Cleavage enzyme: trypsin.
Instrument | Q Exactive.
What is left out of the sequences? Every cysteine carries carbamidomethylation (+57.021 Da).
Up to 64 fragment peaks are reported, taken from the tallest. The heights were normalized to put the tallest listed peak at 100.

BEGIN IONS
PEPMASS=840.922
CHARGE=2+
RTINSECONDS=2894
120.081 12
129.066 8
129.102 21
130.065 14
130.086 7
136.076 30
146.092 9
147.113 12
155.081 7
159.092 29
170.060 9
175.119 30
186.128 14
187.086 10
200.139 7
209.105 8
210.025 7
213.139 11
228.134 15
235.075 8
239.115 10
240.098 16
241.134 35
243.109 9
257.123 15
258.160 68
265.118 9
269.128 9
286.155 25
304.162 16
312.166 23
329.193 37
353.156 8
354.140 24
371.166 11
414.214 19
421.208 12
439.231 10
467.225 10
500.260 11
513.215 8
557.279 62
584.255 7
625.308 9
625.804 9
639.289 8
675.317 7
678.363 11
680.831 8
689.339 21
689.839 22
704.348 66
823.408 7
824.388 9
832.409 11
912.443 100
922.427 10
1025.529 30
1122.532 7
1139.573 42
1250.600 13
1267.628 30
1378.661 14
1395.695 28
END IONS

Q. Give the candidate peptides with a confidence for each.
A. {"WVQQNIAHFGGNPGR": "99%"}

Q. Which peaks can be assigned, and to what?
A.
F immonium 120.08
internal PG 155.08
W immonium 159.09
y1 175.12
internal VQ-CO 200.14
internal AH 209.11
internal VQ 228.13
internal QN 243.11
internal QQ 257.12
a2 258.16
b2 286.16
y3-NH3 312.17
y3 329.19
internal QQN 371.17
b3 414.21
y8 2+ 421.21
y5 500.26
y6 557.28
y12-NH3 2+ 625.80
b5-NH3 639.29
y13-NH3 2+ 689.84
y7 704.35
b7-NH3 823.41
y8-NH3 824.39
precursor-NH3 2+ 832.41
y9 912.44
y10 1025.53
y11 1139.57
y12-NH3 1250.60
y12 1267.63
y13-NH3 1378.66
y13 1395.70

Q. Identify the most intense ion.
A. m/z 912.443 represents y9, namely the last 9 residues (AHFGGNPGR), charge 1+.

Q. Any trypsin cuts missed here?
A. No site was missed.